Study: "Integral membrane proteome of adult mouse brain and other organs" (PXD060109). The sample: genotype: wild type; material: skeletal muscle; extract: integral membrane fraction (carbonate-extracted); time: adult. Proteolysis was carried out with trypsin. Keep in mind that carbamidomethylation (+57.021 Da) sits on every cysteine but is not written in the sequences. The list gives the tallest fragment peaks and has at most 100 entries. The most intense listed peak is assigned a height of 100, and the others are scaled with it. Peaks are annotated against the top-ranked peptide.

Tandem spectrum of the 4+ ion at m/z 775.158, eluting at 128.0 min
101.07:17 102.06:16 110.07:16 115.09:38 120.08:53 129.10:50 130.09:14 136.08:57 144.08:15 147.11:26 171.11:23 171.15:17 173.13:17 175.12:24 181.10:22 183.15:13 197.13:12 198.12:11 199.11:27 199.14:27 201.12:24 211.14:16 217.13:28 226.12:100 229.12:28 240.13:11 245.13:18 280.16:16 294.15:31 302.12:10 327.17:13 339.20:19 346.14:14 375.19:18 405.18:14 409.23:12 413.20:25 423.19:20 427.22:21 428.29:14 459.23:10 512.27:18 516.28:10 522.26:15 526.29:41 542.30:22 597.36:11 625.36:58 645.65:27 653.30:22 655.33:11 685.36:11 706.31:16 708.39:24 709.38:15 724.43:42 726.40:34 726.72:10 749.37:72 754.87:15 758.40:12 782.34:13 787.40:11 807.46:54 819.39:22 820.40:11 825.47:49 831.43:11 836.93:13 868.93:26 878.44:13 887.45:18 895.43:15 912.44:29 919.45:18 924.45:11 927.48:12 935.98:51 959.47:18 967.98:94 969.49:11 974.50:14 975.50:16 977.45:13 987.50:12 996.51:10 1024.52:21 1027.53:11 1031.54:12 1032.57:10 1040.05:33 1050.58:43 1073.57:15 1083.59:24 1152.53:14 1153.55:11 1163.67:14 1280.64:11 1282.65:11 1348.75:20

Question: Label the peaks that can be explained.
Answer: 147.11 is y1 +K, 294.15 is y2 +M(ox), 423.19 is y3 +E, 522.26 is y4 +V, 653.30 is y5 +M, 782.34 is y6 +E, 895.43 is y7 +L, 1152.53 is y9 +EQ, 1280.64 is y10 +K, 754.87 is y12²⁺ +VE, 819.39 is y13²⁺ +E, 868.93 is y14²⁺ +V, 919.45 is y15²⁺ +T, 967.98 is y16²⁺ +P, 645.65 is y16³⁺, 1024.52 is y17²⁺ +L, 197.13 is b2 +VP, 512.27 is b5 +SVE, 625.36 is b6 +I, 724.43 is b7 +V, 825.47 is b8 +T, 1050.58 is b10 +PQ, 1163.67 is b11 +L, 129.10 is y1-H2O, 130.09 is y1-NH3, 405.18 is y3-H2O, 836.93 is y14-CH4SO²⁺, 887.45 is y15-CH4SO²⁺, 935.98 is y16-CH4SO²⁺, 959.47 is y16-NH3²⁺, 807.46 is b8-H2O, 1032.57 is b10-H2O, 597.36 is a6, 327.17 is internal TPQ, 339.20 is internal PQL, 413.20 is internal PSVE, 427.22 is internal PTVE, 526.29 is internal PSVEI, 655.33 is internal PTVEVE, 101.07 is imm Q, 102.06 is imm E

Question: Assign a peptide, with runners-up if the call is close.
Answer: VPSVEIVTPQLPTVEVEKEQLEMVEM(ox)K [98%]

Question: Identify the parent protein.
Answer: Periaxin (Prx, O55103), residues 846 to 872.

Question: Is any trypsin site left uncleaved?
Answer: Total missed: 1 (after K18).

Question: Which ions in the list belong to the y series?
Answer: y1, y2, y3, y4, y5, y6, y7, y9, y10, y12, y13, y14, y15, y16 and y17.